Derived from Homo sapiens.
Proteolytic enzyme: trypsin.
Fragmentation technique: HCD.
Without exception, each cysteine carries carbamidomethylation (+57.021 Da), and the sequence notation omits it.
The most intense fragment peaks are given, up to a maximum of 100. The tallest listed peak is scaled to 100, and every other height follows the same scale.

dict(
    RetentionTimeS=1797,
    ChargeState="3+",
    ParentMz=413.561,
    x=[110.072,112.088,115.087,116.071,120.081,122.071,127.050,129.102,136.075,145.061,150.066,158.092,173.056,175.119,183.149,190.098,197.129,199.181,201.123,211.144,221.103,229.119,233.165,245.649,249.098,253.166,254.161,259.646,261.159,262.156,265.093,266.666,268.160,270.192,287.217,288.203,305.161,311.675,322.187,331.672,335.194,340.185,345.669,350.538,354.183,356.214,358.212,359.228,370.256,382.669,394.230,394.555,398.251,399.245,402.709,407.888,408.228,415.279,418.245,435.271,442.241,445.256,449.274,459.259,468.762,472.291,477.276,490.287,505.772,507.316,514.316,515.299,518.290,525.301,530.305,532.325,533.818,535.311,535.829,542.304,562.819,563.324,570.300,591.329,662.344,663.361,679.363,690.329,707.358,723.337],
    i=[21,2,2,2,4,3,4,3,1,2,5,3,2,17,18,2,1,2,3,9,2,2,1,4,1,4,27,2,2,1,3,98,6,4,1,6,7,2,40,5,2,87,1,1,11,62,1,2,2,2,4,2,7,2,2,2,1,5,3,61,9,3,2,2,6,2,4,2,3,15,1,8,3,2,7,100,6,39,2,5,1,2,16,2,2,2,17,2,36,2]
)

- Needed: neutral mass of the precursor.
  Evaluating 3 × (m/z − 1.00728) gives 1237.661 Da.

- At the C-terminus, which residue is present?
  Arginine (R).

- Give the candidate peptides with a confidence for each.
  GDIRQHPLFR
Confidence: 99%
Could also be: none

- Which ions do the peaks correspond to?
  y4 at 532.325; y4^2 at 266.666; y8^3 at 356.214; y3 at 435.271; y2 at 322.187; int. IRQH at 535.311; b6 at 707.358; immonium H at 110.072; int. PL-28 at 183.149; y1 at 175.119; a6 at 679.363; b5 at 570.300; b6^2 at 354.183; b4 at 442.241; int. PL at 211.144; y4-17 at 515.299; int. IRQ at 398.251; y2-17 at 305.161; y8^2 at 533.818; y7-17^2 at 468.762; a5 at 542.304; int. IR at 270.192; immonium F at 120.081; y7^2 at 477.276; int. DI-28 at 201.123; y3-17 at 418.245; y1-17 at 158.092; int. DI at 229.119; b6-17 at 690.329; b2 at 173.056; y9^3 at 394.555; y9^2 at 591.329; precursor-17^3 at 407.888; a2 at 145.061; immonium R-17 at 112.088; y8-17^2 at 525.301; b7^2 at 402.709; y5^2 at 335.194; int. LF at 261.159; b6-17^2 at 345.669; y4-18 at 514.316; int. PLF at 358.212; int. LF-28 at 233.165